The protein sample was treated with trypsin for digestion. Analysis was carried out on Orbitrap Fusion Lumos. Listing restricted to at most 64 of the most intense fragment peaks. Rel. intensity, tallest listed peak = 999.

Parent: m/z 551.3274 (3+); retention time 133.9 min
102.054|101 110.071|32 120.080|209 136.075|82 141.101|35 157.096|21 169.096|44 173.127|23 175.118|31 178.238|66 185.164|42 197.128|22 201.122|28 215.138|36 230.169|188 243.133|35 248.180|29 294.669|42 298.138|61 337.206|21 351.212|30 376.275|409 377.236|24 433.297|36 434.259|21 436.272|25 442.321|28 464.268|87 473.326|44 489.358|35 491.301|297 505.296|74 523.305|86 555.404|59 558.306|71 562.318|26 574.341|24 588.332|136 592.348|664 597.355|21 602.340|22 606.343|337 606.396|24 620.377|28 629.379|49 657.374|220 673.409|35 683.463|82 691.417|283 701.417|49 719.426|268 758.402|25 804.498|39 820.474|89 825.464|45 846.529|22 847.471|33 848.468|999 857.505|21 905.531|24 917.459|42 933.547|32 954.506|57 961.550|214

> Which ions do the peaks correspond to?
376.275 is y1 +K(tmt), 491.301 is y2 +D, 592.348 is y3 +T, 691.417 is y4 +V, 804.498 is y5 +I, 933.547 is y6 +E, 574.341 is y8(2+) +TL, 377.236 is b1 +(tmt)-F, 434.259 is b2 +G, 505.296 is b3 +A, 606.343 is b4 +T, 719.426 is b5 +L, 848.468 is b6 +E, 961.550 is b7 +I, 673.409 is y4-H2O, 337.206 is y4-H2O(2+), 588.332 is b4-H2O, 701.417 is b5-H2O, 820.474 is a6, 173.127 is internal-VT-CO, 197.128 is internal-TL-H2O, 201.122 is internal-VT, 215.138 is internal-TL, 243.133 is internal-LE, 102.054 is E immonium, 120.080 is F immonium, 230.169 is cleaved tag

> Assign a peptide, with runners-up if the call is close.
1. (tmt)-FGATLEIVTDK(tmt) [99%]

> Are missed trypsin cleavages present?
None were missed.